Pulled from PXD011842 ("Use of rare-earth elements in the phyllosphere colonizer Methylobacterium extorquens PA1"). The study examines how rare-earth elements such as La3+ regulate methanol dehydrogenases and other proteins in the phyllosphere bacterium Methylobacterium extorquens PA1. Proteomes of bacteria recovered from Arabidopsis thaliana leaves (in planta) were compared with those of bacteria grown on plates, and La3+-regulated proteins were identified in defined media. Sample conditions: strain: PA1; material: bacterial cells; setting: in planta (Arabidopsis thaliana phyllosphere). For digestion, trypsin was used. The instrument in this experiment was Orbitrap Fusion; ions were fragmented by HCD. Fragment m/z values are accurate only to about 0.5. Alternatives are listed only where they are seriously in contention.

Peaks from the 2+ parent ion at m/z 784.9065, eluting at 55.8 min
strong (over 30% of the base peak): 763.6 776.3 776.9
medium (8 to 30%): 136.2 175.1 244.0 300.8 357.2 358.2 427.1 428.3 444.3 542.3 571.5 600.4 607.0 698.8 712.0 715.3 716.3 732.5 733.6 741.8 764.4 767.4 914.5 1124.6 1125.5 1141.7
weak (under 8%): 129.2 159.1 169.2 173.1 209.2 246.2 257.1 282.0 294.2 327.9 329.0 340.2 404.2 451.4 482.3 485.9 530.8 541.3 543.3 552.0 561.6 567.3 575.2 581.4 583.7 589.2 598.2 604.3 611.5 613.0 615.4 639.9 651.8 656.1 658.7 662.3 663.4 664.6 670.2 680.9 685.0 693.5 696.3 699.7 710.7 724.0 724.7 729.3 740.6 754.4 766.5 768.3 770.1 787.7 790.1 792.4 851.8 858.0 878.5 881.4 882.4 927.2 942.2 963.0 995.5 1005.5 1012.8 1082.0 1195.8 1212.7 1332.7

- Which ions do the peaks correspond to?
  y1 +R = 175.1 | y2 +A = 246.2 | y4 +PT = 444.3 | y5 +R = 600.4 | y6 +D = 715.3 | y10 = 1141.7 | y10^2 = 571.5 | y11 +A = 1212.7 | y11^2 = 607.0 | y13^2 +AL = 698.8 | b1 +[Carbamyl]-E = 173.1 | b2 +A = 244.0 | b3 +L = 357.2 | b4 +A = 428.3 | y4-17 = 427.1 | y8-17 = 914.5 | y10-17 = 1124.6 | prec-18^2 = 776.3

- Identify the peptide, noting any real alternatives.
  [Carbamyl]-EALAPLTDDRPTAR (confidence 90%)

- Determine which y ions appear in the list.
  y1, y2, y4, y5, y6, y10, y11 and y13.

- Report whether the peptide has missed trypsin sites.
  It has none.

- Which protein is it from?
  Heme biosynthesis protein HemY (KEC54_03980, A0AAX3WJA2), residues 348 to 361 (shared; other genes: 1).

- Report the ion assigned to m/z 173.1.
  The identity of the m/z 173.1 peak is b1: the first residue (E), charge 1+.